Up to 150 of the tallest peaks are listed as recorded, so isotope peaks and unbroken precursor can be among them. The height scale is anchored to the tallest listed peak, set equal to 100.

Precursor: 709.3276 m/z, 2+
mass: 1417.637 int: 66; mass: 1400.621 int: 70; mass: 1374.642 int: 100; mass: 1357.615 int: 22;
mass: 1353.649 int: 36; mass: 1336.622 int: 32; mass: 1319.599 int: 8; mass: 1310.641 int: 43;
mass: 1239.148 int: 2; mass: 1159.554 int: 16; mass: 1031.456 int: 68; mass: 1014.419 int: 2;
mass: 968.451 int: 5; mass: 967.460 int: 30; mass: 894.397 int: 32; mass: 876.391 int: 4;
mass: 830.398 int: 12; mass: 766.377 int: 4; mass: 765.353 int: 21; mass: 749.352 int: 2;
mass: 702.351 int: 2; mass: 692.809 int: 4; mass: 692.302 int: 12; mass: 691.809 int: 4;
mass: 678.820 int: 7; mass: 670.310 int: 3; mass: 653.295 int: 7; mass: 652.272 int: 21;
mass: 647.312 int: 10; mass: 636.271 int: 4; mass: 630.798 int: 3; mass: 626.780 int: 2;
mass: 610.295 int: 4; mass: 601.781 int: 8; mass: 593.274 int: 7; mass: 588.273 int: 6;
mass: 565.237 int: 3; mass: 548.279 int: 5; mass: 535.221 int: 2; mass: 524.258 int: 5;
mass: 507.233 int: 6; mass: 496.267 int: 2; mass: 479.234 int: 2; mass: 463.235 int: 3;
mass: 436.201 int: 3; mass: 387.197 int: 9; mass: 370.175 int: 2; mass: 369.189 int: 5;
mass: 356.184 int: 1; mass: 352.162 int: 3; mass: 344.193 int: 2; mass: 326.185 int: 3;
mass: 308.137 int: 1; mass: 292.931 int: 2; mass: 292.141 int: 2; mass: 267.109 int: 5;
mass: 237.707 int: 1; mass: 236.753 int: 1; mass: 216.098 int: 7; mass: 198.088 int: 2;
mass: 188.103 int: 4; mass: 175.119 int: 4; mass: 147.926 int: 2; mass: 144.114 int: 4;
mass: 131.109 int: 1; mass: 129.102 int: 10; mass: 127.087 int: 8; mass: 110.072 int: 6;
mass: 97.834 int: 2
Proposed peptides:
1. NTK[Carbamyl]HEISEM[Oxidation]NR: 90%
Formula: C55H92N20O22S | Calculated monoisotopic mass: 1416.6416 Da | Precursor error: -0.7 ppm | Source protein: Keratin, type II cytoskeletal 5 (KRT5, P13647) | Location: 381-391 | Species: Homo sapiens | Neutral mass: 1416.641 Da | Order not fixed by the main ion series: N1-T2, M9-N10
Matched peaks: y_8 1031.456; p 1417.637; y_7 894.397; y_8-CH4SO 967.460; y_5 652.272; y_6 765.353; y_7-CH4SO 830.398; b_3 387.197; y_9^2 601.781; b_5 653.295; b_2 216.098; y_9-NH3^2 593.274; b_4-NH3 507.233; imm(H) 110.072; y_5-CH4SO 588.273; b_4 524.258; b_3-H2O 369.189; b_5-NH3 636.271; y_1 175.119; y_7-H2O 876.391; b_6 766.377; a_2 188.103; y_4 565.237; y_3 436.201; b_6-NH3 749.352; b_3-NH3 370.175; b_2-H2O 198.088; y_8-NH3 1014.419

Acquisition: The sample material stems from Pseudomonas aeruginosa BWHPSA046. Conditions of this sample: strain: PAO1; material: total cell lysate; extract: streptavidin enrichment of desthiobiotin-clicked proteins. The proteins underwent trypsin digestion. Data were collected on Q Exactive Plus. The peak lists were processed by MaxQuant, which moves fragments of known charge to their 1+ m/z.